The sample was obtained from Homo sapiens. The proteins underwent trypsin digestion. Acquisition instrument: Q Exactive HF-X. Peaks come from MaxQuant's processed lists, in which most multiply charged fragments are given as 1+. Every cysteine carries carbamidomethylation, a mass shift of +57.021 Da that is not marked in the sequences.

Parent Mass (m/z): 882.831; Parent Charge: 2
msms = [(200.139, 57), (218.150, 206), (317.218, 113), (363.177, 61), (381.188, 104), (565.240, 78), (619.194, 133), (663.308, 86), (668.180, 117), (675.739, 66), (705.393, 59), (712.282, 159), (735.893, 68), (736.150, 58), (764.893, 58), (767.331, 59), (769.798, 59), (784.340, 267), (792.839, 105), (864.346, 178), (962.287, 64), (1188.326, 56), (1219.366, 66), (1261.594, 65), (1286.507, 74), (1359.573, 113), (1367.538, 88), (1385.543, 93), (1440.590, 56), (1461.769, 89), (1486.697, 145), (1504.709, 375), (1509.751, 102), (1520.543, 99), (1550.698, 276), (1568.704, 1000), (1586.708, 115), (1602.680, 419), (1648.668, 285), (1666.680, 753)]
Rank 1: KDHS[Phospho]DS[Phospho]DDQM[Oxidation]LVAK
Confidence in the match: 0.99
Formula: C64H107N19O33P2S | Intensity explained: 22% | Species: Homo sapiens | Observed mass: 1763.647 Da | Stretches of unproven order: K1-H3, S4-D8, A13-K14
Fragment ions:
200.14 → y2-H2O
218.15 → y2
317.22 → y3
363.18 → b3-H2O
381.19 → b3
565.24 → b5-H3PO4
619.19 → b10-H3PO4²⁺
668.18 → b10²⁺
675.74 → b11-H3PO4²⁺
705.39 → y6
712.28 → y12-H3PO4²⁺
769.80 → y13-H3PO4²⁺
962.29 → b8-H3PO4
1188.33 → b9
1286.51 → y11-H3PO4